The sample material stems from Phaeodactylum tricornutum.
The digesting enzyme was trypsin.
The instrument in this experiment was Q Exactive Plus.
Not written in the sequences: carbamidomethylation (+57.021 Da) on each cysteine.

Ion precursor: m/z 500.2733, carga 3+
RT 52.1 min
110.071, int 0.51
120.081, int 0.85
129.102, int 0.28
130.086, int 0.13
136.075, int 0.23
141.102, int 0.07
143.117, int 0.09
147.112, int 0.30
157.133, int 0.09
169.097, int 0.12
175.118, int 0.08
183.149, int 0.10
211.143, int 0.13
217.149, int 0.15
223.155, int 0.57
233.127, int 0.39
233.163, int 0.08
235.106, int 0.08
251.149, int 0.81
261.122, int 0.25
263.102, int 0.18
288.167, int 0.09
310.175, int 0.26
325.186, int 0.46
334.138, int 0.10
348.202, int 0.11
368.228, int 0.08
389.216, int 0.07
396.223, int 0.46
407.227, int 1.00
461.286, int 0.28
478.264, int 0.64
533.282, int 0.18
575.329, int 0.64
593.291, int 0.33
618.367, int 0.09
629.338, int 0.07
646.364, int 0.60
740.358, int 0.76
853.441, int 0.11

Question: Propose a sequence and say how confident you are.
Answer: HIPLNAIFDAPYK [firm]

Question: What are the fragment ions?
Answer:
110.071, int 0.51 imm H
120.081, int 0.85 imm F
129.102, int 0.28 y1-18
130.086, int 0.13 y1-17
136.075, int 0.23 imm Y
141.102, int 0.07 int AP-28
143.117, int 0.09 ?
147.112, int 0.30 y1
157.133, int 0.09 ?
169.097, int 0.12 int AP
175.118, int 0.08 ?
183.149, int 0.10 int IP-28
211.143, int 0.13 int IP
217.149, int 0.15 ?
223.155, int 0.57 a2
233.127, int 0.39 int PY-28
233.163, int 0.08 ?
235.106, int 0.08 int FD-28
251.149, int 0.81 b2
261.122, int 0.25 int PY
263.102, int 0.18 int FD
288.167, int 0.09 b5^2
310.175, int 0.26 y2
325.186, int 0.46 int PLN
334.138, int 0.10 int FDA
348.202, int 0.11 b3
368.228, int 0.08 ?
389.216, int 0.07 y3-18
396.223, int 0.46 int PLNA
407.227, int 1.00 y3
461.286, int 0.28 b4
478.264, int 0.64 y4
533.282, int 0.18 ?
575.329, int 0.64 b5
593.291, int 0.33 y5
618.367, int 0.09 a6
629.338, int 0.07 b6-17
646.364, int 0.60 b6
740.358, int 0.76 y6
853.441, int 0.11 y7